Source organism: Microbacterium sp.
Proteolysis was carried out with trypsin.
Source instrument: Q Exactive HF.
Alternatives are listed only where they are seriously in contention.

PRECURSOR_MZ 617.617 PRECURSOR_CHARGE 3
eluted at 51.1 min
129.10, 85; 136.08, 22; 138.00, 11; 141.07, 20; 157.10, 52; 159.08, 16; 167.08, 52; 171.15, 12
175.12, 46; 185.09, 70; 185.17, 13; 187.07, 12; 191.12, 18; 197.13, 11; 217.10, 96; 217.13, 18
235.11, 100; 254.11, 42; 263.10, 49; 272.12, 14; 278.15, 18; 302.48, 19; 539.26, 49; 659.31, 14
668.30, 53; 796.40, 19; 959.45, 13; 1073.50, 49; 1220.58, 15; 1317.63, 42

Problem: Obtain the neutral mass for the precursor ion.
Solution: That works out to 1849.829 Da: (m/z − 1.00728) × 3.

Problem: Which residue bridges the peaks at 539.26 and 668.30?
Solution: Measured gap 129.04 versus residue mass 129.04: a match to glutamate (E).

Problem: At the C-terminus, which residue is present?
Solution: That is arginine (R).

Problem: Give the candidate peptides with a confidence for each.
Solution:
#1 FDPSSPFGGYKESGYGR, 99%

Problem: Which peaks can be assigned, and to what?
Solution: 136.08 Y immonium, 157.10 int(PS-CO), 167.08 int(PS-H2O), 175.12 y1, 185.09 int(PS), 235.11 a2, 254.11 int(PSS-H2O), 263.10 b2, 272.12 int(PSS), 539.26 y5, 659.31 y12++, 668.30 y6, 796.40 y7, 959.45 y8, 1073.50 y10, 1220.58 y11, 1317.63 y12

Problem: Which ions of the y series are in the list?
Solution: y1, y5, y6, y7, y8, y10, y11 and y12.